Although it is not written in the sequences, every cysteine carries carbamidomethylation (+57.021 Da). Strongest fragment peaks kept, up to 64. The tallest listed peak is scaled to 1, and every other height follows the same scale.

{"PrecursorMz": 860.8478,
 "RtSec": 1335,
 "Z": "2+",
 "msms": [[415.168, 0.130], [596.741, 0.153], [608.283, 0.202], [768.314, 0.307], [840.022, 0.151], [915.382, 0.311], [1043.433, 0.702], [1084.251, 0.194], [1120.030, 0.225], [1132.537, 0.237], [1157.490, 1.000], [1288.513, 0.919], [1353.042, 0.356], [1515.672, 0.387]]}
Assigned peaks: y5 608.283, y6 +C 768.314, y7 +F 915.382, y9 +GA 1043.433, y10 +N 1157.490, y11 +M 1288.513, b4-H2O 415.168
Candidate: AMTEMNGAFCSSRQM
Confidence: 0.90
Next best: none
Modified residues: only the fixed ones; Molecular formula: C67H109N21O24S4; Calculated monoisotopic mass: 1719.6837 Da; Explained intensity: 68%; Neutral mass: 1719.681 Da; Stretches of unproven order: A1-E4, G7-A8, S11-M15

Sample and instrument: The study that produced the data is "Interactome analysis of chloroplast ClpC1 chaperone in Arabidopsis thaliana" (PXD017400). Taxon: Arabidopsis thaliana. The sample: material: rosette leaf, StrepTactin affinity eluate. The proteins had been digested by trypsin. The mass spectrometer was Q Exactive.